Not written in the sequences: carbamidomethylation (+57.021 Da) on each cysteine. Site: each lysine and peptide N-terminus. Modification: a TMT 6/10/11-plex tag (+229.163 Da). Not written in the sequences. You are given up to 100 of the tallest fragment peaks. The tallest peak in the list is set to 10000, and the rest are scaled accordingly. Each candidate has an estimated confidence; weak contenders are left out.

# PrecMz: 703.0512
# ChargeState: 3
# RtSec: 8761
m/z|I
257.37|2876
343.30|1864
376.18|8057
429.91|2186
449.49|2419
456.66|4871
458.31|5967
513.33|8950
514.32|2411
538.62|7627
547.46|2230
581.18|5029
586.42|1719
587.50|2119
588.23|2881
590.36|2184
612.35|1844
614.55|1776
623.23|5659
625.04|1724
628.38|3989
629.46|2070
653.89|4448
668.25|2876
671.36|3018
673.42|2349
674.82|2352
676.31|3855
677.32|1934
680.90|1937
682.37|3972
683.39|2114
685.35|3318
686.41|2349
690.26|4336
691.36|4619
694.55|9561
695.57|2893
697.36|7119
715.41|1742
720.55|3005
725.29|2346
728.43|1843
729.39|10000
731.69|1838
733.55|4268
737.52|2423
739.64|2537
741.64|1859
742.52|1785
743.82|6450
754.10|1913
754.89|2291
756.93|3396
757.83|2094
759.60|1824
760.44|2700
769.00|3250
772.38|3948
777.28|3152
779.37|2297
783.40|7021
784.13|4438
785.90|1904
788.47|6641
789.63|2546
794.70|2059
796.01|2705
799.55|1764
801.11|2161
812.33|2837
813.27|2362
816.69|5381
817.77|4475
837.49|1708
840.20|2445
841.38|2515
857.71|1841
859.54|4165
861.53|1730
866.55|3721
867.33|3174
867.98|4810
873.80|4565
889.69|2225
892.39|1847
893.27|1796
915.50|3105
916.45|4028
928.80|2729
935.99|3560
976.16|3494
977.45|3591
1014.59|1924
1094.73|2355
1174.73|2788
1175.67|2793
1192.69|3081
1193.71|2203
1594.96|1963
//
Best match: LLMQGSFSVWTDHK
ID confidence: very high
Other possibilities: none in contention
PTMs: only the fixed ones; Share of listed intensity explained: 27%; Source protein: Guanine nucleotide exchange factor DBS (MCF2L, O15068); Protein's organism: Homo sapiens; Measured neutral mass: 2106.132 Da
Fragment annotation:
- 376.18: y1
- 513.33: y2
- 257.37: y2 2+
- 628.38: y3
- 729.39: y4
- 915.50: y5
- 458.31: y5 2+
- 1014.59: y6
- 625.04: y8 2+
- 668.25: y9 2+
- 343.30: b1
- 587.50: b3
- 715.41: b4
- 772.38: b5
- 859.54: b6
- 547.46: b8 2+
- 1192.69: b9
- 690.26: b10 2+
- 1594.96: b12
- 866.55: b13 2+
- 1175.67: b9-NH3
- 680.90: b10-H2O 2+
- 514.32: y2 13C
- 629.46: y3 13C
- 1193.71: b9 13C

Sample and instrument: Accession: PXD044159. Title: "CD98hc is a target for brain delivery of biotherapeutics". Taxonomy: Homo sapiens. Proteins were proteolysed with trypsin. These are CID spectra acquired on Orbitrap Fusion. Fragment masses are of low resolution, good to about 0.5 m/z.